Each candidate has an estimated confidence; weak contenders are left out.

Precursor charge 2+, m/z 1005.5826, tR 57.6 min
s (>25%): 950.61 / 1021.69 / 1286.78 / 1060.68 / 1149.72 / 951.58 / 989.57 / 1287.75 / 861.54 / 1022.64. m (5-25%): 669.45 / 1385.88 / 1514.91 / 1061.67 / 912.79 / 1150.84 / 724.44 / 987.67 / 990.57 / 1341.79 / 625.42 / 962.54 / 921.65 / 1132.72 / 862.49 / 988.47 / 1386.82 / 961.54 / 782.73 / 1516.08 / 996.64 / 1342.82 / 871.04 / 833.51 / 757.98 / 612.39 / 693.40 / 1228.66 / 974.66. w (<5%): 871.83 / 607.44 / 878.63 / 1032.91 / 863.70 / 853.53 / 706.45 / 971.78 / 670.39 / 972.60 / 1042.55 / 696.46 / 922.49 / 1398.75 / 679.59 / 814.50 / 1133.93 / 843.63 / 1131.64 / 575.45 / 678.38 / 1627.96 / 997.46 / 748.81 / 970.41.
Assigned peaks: {"y12 2+": 575.45, "b6-H2O": 607.44, "y6": 612.39, "b6": 625.42, "y7": 669.45, "y7 13C": 670.39, "y14 2+": 693.40, "a7": 696.46, "b7-H2O": 706.45, "b7": 724.44, "y15 2+": 757.98, "y8": 782.73, "y16 2+": 814.50, "a8": 833.51, "b8-H2O": 843.63, "y9": 853.53, "b8": 861.54, "b8 13C": 862.49, "y17 2+": 871.04, "y18-H2O 2+": 912.79, "y18 2+": 921.65, "y10": 950.61, "y10 13C": 951.58, "a9": 961.54, "b9": 989.57, "b9 13C": 990.57, "precursor-H2O 2+": 996.64, "y11": 1021.69, "y11 13C": 1022.64, "b10-H2O": 1042.55, "b10": 1060.68, "b10 13C": 1061.67, "y12-NH3": 1132.72, "y12": 1149.72, "y12 13C": 1150.84, "b12": 1228.66, "y13": 1286.78, "y13 13C": 1287.75, "b13": 1341.79, "b13 13C": 1342.82, "y14": 1385.88, "y14 13C": 1386.82, "b14": 1398.75, "y15": 1514.91, "y15 13C": 1516.08, "y16": 1627.96}
Peptide call: APTLIEVHQAPALGPVLGAR (confidence 0.99)
Modifications: none
Formula: C91H152N26O25
Calculated monoisotopic mass: 2009.1422 Da
Share of listed intensity explained: 90%
Measured neutral mass: 2009.151 Da
Cleavage: one end was not made by the enzyme
Order not fixed by the main ion series: A1-P2, P15-R20

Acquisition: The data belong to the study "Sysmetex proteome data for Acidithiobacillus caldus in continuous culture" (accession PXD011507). Organism of origin: Acidithiobacillus caldus. Sample details: strain: DSM 8584; genome: GCF_000175575.2; setting: axenic continuous culture, 38 °C; medium: Mackintosh basal salt medium with 5 mM potassium tetrathionate, pH 2.0. Cleavage enzyme: trypsin. Instrument = LTQ Orbitrap Elite; fragmentation = CID. Low-resolution MS/MS; allow 0.5 m/z on fragment masses.